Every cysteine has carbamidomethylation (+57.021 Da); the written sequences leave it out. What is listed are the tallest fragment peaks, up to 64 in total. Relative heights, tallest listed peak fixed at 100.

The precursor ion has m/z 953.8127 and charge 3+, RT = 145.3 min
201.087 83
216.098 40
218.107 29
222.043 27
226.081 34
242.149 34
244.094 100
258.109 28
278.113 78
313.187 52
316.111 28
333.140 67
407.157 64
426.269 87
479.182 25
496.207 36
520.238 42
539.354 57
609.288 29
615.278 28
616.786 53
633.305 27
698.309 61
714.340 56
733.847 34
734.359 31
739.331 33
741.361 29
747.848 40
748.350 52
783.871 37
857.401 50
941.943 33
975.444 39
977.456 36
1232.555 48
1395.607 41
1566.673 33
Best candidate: NKDQEVNFQEYVAFLGALALIYNEA (90%)
Chemical formula: C131H195N31O41; Calculated monoisotopic mass: 2858.4127 Da; Error: +1.3 ppm; Bonds covered: 11 of 24; Specificity: one end was not made by the enzyme; Order not shown by the fragments: N1-E5, N7-F8, Q9-E10, A13-G16, L18-L20, N23-A25
Fragment assignments: 244.09 internal DQ | 201.09 y_2-H2O | 278.11 internal YN | 333.14 y_3 | 407.16 internal YNE | 698.31 b_11++ | 714.34 b_6 | 616.79 b_10++ | 748.35 b_12++ M+1 | 313.19 internal GALA | 1232.56 b_10 | 520.24 internal QEYV | 1395.61 b_11 | 216.10 internal DQ-CO | 747.85 b_12++ | 975.44 b_8 | 496.21 y_4 | 977.46 b_17++ | 242.15 internal LGA | 941.94 b_16++ | 739.33 b_12-NH3++ | 609.29 y_5 | 615.28 b_5 | 316.11 y_3-NH3 | 258.11 internal QE | 479.18 y_4-NH3

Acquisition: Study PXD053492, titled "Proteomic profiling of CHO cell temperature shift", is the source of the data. The sample was prepared from Cricetulus griseus. Sample details: strain: CHO-K1 (monoclonal antibody producing); material: cells; medium: SFM-II; treatment: temperature shift to 31 °C. Digestion of the proteins employed trypsin. Fragmentation was carried out by HCD, with Orbitrap Eclipse as the instrument.